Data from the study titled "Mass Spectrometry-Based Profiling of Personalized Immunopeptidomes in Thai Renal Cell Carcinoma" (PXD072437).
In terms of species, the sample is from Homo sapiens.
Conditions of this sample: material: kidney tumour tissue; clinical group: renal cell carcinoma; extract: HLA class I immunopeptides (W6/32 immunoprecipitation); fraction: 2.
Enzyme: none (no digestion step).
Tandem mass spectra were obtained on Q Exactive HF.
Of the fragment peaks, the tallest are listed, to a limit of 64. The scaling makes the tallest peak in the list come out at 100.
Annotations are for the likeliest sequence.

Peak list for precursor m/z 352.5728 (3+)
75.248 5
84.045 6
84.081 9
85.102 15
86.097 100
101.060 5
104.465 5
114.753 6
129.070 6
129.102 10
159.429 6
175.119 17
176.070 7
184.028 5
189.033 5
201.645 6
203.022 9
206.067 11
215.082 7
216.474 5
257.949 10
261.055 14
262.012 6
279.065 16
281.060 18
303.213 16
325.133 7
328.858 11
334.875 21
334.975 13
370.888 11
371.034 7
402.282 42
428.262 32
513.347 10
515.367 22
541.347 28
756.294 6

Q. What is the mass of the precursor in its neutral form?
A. The value is 1054.697 Da, the product of (m/z − 1.00728) and 3.

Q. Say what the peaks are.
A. y1 175.12, y2 303.21, y3 402.28, y3 2+ 201.65, y4 515.37, b4 428.26, b5 541.35, a5 513.35, immonium K-NH3 84.08, immonium L/I 86.10

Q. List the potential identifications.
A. RTLGLLVKR (99%)

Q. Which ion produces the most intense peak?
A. m/z 86.097 represents immonium L/I, namely the immonium ion of leucine or isoleucine.

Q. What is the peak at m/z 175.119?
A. Ion: y1. m/z: 175.119. Corresponds to the last residue (R), charge 1+.

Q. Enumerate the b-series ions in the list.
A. b4 and b5.